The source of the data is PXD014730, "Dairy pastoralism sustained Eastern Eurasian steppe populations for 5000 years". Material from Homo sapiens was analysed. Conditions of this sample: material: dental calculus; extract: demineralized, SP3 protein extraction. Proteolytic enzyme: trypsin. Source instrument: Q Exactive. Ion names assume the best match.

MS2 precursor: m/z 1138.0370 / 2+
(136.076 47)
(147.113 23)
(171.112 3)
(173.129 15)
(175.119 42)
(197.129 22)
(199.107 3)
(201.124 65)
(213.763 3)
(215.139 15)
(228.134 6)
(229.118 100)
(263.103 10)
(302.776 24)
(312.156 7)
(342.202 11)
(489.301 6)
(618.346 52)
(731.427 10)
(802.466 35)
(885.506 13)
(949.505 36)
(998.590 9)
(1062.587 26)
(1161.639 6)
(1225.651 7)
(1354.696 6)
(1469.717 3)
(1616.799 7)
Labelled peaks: y1 at 147.113 | y4 at 489.301 | y5 at 618.346 | y6 at 731.427 | y7 at 802.466 | y8 at 949.505 | y9 at 1062.587 | y10 at 1225.651 | y11 at 1354.696 | y12 at 1469.717 | y13 at 1616.799 | b2 at 229.118 | b3 at 342.202 | y8-CH4SO at 885.506 | y9-CH4SO at 998.590 | a2 at 201.124 | internal TI-H2O at 197.129 | internal TI at 215.139 | internal DF at 263.103 | imm Y at 136.076
Match: VQ[Deamidated]LSN[Deamidated]DFDEYIM[Oxidation]AIEQTIK
Posterior probability: 0.85
Lower-ranked matches: VQ[Deamidated]LSNDFDEYIM[Oxidation]AIEQTIK with an M+1 precursor (confidence 0.10)
A deamidated peptide is hard to tell from a heavier isotope of the unmodified one.
Mods: deamidation on Q2, deamidation on N5 and oxidation on M12; Monoisotopic mass: 2274.0613 Da; Explained intensity: 82%; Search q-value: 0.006; From protein: Complement C3 (C3, P01024); Position in protein: 1552-1570; Organism: Homo sapiens